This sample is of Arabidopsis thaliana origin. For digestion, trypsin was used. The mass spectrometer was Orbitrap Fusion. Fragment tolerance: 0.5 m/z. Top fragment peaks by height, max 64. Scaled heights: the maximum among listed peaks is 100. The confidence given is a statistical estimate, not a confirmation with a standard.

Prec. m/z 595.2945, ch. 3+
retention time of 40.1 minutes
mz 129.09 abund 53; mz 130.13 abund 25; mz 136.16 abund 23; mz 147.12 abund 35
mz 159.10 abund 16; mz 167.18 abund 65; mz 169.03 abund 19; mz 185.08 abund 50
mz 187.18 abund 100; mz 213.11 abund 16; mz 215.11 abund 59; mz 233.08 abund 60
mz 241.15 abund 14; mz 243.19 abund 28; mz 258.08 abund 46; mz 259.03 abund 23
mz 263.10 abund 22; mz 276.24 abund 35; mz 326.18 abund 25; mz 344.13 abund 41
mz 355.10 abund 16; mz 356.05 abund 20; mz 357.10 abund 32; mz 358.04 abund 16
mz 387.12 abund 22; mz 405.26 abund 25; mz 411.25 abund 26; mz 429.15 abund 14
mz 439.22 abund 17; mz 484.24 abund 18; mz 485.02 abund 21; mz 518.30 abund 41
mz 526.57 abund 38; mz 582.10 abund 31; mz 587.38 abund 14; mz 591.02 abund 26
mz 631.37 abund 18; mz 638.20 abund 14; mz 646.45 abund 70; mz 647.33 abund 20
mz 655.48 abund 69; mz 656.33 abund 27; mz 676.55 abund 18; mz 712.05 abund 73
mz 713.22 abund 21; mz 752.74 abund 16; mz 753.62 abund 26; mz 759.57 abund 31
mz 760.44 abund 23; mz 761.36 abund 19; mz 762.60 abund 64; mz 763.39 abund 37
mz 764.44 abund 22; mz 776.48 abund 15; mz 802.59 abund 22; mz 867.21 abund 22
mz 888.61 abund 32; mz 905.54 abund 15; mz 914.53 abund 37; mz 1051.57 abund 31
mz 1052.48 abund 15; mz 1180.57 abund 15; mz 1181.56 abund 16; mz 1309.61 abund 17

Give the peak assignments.
y1 (147.12), y2 (276.24), y3 (405.26), y4 (518.30), y5 (631.37), y6 (759.57), y7 (888.61), y8 (1051.57), y8++ (526.57), y9 (1180.57), y9++ (591.02), y10 (1309.61), y10++ (655.48), y11++ (712.05), y12++ (762.60), y1-H2O (129.09), y12-H2O++ (753.62), b2-H2O (243.19), b3-H2O (344.13), a2 (233.08), Imm-Y (136.16), y8 isotope (1052.48)

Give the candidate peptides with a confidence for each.
EMTLEEYEKILEEK - high

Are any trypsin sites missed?
1 altogether: after K9.